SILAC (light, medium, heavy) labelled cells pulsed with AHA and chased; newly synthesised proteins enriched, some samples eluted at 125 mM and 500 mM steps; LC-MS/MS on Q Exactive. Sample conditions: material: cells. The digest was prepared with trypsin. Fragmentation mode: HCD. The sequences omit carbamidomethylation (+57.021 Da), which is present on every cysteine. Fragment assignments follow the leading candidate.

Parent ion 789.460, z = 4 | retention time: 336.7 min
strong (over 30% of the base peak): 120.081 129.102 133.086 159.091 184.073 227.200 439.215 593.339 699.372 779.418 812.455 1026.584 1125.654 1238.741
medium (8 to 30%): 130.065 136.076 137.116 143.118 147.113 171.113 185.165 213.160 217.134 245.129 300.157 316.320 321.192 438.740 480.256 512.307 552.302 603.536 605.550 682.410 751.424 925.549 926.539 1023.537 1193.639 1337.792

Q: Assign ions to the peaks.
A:
120.081	immonium F
129.102	y1-H2O+
136.076	immonium Y
143.118	int LG-CO
147.113	y1+
159.091	immonium W
171.113	int LG
185.165	int IV-CO
213.160	int IV
217.134	int PF-CO
245.129	int PF
300.157	int VAE
438.740	b8++
439.215	y3+
480.256	b5+
552.302	y4+
593.339	b6+
699.372	y5+
751.424	a7+
779.418	b7+
812.455	y6+
925.549	y7+
1023.537	b9+
1026.584	y8+
1125.654	y9+
1193.639	b11+
1238.741	y10+
1337.792	y11+

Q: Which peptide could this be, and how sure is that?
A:
#1 SHLAALWPFLGIVAEVLVLVTIIFIYEK - probable, 90%

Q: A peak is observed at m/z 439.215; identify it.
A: What appears at m/z 439.215 is y3+, namely the last 3 residues (YEK), charge 1+.